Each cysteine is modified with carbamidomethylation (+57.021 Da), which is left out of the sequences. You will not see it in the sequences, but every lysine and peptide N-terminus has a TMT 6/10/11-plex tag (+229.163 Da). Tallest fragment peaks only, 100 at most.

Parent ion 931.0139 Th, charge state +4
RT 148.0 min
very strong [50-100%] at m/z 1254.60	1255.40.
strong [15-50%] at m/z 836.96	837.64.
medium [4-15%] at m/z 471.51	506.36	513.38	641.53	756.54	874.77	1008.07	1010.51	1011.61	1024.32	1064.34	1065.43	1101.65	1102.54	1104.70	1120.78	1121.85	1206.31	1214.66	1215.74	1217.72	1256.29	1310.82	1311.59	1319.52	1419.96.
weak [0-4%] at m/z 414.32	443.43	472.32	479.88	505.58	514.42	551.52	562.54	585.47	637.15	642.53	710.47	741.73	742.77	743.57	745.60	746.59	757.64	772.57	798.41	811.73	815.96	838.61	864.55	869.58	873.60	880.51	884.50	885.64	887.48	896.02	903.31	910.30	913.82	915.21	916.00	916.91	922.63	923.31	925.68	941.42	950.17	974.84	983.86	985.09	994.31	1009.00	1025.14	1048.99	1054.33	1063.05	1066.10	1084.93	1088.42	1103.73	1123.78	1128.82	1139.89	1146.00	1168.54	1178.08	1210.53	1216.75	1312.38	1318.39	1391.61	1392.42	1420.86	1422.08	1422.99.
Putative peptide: AIVQDQGCLPGLILFMDHPNPPVVHSALLALR
Match confidence: secure, 99%
Chemical formula: C166[13C]4H275N44[15N]O44S2
Calculated monoisotopic mass: 3720.0211 Da
Mass error: +1.5 ppm
Intensity explained: 30%
Backbone bonds with an ion: 12 of 31
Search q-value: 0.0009
Protein's organism: Homo sapiens
Residues the ladder does not order: A1-I2, G7-C8, G11-L12, I13-V24, H25-A27, A30-R32
Interpreted peaks:
b2 414.32
b3 513.38
b3 iso1 514.42
y5 585.47
b4 641.53
b4 iso1 642.53
b5 756.54
y23+++ 836.96
y8 880.51
b6 884.50
b8 1101.65
y20++ 1120.78
b29+++ 1121.85
b9 1214.66
y23++ 1254.60
y24++ 1310.82
b10 1311.59

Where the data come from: Origin (species): Homo sapiens. The digestion used trypsin. The peptide ions were fragmented by CID; the mass spectrometer was Orbitrap Fusion Lumos. Fragment masses are of low resolution, good to about 0.5 m/z.